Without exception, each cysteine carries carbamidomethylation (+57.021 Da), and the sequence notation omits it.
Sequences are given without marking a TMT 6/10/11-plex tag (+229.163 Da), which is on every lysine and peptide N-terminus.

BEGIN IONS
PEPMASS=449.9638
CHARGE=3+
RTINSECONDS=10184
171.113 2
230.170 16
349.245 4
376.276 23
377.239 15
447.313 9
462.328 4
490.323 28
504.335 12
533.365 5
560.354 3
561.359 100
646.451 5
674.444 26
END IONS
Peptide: FLAILGGAK
ID confidence: 99%
Mods: only the fixed ones
Molecular formula: C59[13C]8H112N12[15N]2O14
Precursor error: +0.3 ppm
Explained intensity: 99%
Cleavages seen: 7 of 8
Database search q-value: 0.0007
Specificity: one end was not made by the enzyme
Residues whose order the peaks leave open: L5-G6
Assigned peaks:
int. LG	171.113
tag ion	230.170
a1	349.245
y1	376.276
b1	377.239
y2	447.313
a2	462.328
b2	490.323
y3	504.335
a3	533.365
b3	561.359
a4	646.451
b4	674.444

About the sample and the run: In terms of species, the sample is from Homo sapiens. Recorded for this sample: material: lung tissue; clinical group: never-smoker lung adenocarcinoma without EGFR or ALK alteration; extract: tryptic peptides, high-pH reversed-phase fraction, global proteome; fraction: 17. For digestion, trypsin was used. The fragmentation method was HCD, and the measurements were made on Q Exactive.